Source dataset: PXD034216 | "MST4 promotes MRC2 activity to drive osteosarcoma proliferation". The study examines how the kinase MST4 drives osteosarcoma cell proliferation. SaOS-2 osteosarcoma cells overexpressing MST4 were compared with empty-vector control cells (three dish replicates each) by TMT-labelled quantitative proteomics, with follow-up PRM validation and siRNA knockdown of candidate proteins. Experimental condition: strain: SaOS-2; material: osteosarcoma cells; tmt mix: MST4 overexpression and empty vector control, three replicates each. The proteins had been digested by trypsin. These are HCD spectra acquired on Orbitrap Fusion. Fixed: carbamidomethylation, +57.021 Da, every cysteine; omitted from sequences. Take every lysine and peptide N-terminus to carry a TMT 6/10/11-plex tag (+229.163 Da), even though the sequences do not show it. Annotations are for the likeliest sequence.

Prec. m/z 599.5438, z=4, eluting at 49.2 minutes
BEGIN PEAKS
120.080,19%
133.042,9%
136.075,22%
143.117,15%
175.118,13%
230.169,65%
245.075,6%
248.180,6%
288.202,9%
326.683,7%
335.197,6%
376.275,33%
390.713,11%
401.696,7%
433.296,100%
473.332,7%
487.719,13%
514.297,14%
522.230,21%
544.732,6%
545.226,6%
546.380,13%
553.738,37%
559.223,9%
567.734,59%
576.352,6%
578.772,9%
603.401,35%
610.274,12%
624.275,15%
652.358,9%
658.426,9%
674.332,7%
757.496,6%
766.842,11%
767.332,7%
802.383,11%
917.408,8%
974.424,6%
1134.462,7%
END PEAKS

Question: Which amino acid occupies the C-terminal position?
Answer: Lysine (K)

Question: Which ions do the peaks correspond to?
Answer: {"y1": 376.28, "y2": 433.30, "y3": 546.38, "y4": 603.40, "b2": 514.30, "b3": 674.33, "b4": 802.38, "b4++": 401.70, "b5": 917.41, "b6": 974.42, "b6++": 487.72, "b7": 1134.46, "b7++": 567.73, "b8++": 624.28, "b11++": 766.84, "b7-NH3++": 559.22, "int(DE)": 245.08, "immonium F": 120.08, "immonium C(cam)": 133.04, "intact tag": 230.17}

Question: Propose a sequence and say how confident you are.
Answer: FHCQN[+0.9840]GCILGDEMGLGK [98%]

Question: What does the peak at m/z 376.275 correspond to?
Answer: The peak at m/z 376.275 belongs to y1, i.e. the last residue (K), charge 1+.

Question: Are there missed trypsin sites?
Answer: Missed sites: 0.

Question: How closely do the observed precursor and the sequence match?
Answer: Error in ppm: -3.1 (calculated m/z 599.5457).